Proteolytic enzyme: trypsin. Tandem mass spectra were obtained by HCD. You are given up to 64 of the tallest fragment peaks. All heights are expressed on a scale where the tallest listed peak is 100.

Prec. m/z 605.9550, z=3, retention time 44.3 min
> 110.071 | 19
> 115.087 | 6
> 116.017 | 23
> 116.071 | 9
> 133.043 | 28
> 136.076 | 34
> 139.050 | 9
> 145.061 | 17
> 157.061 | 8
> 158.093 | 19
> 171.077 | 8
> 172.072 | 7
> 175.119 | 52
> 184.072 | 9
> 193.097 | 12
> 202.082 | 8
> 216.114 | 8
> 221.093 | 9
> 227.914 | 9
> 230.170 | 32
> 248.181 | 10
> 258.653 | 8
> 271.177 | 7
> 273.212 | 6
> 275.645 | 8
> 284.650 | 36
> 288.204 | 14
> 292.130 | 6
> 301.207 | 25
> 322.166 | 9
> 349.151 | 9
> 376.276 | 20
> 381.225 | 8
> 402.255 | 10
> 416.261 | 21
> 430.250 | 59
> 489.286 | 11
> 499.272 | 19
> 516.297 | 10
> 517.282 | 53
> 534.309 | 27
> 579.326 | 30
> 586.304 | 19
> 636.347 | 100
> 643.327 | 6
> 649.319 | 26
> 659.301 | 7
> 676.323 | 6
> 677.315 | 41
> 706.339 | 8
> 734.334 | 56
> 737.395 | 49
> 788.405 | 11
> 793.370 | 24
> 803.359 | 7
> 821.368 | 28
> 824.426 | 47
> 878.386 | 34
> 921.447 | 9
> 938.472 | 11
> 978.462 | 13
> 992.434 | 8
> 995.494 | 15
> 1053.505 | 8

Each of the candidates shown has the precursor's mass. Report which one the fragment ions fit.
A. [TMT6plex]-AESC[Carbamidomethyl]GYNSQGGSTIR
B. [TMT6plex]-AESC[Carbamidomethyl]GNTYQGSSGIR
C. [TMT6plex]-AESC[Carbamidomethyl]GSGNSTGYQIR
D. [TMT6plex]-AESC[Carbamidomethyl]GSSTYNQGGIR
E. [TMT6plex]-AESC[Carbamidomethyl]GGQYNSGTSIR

The peptide is [TMT6plex]-AESC[Carbamidomethyl]GSGNSTGYQIR (C).

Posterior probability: 99%
Assignments:
175.119 → y1
288.204 → y2
416.261 → y3
579.326 → y4
636.347 → y5
737.395 → y6
824.426 → y7
938.472 → y8
995.494 → y9
301.207 → b1
430.250 → b2
517.282 → b3
677.315 → b4
734.334 → b5
821.368 → b6
878.386 → b7
992.434 → b8
158.093 → y1-NH3
271.177 → y2-NH3
921.447 → y8-NH3
978.462 → y9-NH3
499.272 → b3-H2O
659.301 → b4-H2O
803.359 → b6-H2O
273.212 → a1
402.255 → a2
489.286 → a3
649.319 → a4
706.339 → a5
793.370 → a6
145.061 → int GS
172.072 → int GN
184.072 → int NS-H2O
193.097 → int GY-CO
202.082 → int NS
221.093 → int GY
292.130 → int YQ
349.151 → int GYQ
133.043 → C(cam) immonium
136.076 → Y immonium
230.170 → cleaved tag